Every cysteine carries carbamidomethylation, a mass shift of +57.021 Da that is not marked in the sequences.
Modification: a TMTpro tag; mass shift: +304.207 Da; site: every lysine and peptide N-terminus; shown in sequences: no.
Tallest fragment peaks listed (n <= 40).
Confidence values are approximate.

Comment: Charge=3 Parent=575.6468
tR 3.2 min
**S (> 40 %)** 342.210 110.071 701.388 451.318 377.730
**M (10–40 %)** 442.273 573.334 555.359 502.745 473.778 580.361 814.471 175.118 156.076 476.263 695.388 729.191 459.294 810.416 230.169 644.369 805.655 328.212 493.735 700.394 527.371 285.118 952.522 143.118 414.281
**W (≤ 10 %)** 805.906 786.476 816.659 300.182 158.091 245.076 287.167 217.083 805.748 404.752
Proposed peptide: PGNAGLTDDEK (secure, 99%)
Mods: only the fixed ones; Elemental formula: C61[13C]14H123N15[15N]4O26; Calculated monoisotopic mass: 1723.9238 Da; Intensity explained: 31%; Protein match: Enolase-phosphatase E1 (ENOPH1, Q9UHY7); Species: Homo sapiens; Precursor neutral mass: 1723.919 Da; Order not shown by the fragments: P1-G2
Fragment ions:
y1: 451.318
y2: 580.361
y3: 695.388
y4: 810.416
b2: 459.294
b3: 573.334
b4: 644.369
b5: 701.388
b6: 814.471
a6: 786.476

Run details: The biological source of the sample is Homo sapiens. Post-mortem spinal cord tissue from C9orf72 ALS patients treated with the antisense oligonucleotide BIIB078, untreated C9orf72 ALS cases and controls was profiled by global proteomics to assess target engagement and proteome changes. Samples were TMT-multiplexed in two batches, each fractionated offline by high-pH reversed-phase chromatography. Sample conditions: run type: fraction series; material: spinal cord tissue; extract: high-pH reversed-phase peptide fraction; fraction: 56. Proteolytic enzyme: trypsin. Tandem mass spectra were obtained on Orbitrap Astral by means of HCD fragmentation.